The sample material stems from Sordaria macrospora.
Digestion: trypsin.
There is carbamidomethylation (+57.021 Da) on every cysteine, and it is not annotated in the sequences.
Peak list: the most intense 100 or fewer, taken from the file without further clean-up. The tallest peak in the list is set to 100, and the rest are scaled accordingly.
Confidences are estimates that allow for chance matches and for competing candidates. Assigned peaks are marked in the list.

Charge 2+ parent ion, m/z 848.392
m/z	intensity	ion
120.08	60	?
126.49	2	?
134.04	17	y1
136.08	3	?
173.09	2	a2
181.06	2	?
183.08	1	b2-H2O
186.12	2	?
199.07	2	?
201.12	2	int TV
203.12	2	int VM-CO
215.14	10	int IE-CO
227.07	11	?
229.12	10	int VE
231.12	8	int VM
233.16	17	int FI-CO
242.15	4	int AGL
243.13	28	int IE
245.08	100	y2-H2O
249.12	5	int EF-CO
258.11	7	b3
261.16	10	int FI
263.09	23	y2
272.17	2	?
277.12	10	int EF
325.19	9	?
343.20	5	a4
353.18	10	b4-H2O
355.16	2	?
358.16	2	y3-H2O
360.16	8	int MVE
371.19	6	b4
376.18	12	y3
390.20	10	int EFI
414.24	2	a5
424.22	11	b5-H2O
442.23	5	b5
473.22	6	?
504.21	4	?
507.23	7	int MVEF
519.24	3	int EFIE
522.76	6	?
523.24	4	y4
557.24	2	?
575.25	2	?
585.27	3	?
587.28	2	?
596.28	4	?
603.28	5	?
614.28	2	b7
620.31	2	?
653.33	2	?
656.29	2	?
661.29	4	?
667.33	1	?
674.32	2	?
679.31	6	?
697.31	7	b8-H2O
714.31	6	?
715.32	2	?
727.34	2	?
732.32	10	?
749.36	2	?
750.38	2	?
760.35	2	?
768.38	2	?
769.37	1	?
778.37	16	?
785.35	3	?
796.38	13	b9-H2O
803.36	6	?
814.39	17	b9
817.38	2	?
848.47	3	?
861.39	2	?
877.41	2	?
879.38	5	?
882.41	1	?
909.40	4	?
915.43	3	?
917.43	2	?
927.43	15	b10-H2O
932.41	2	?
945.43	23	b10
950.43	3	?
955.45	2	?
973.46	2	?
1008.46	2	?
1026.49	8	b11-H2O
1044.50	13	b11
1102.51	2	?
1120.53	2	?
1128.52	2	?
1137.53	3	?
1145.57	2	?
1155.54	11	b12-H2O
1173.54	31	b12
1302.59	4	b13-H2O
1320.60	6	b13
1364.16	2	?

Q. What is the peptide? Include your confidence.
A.
- EAGLAN[Deamidated]GTVMVEFIED	98%

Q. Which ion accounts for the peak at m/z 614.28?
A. For m/z 614.28, the assignment is b7: the first 7 residues (EAGLANG), charge 1+.

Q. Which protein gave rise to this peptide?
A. UBX domain-containing protein (SMACR_01455, A0A8S8ZTB5), residues 554 to 569.

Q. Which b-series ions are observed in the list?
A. b3, b4, b5, b7, b9, b10, b11, b12 and b13.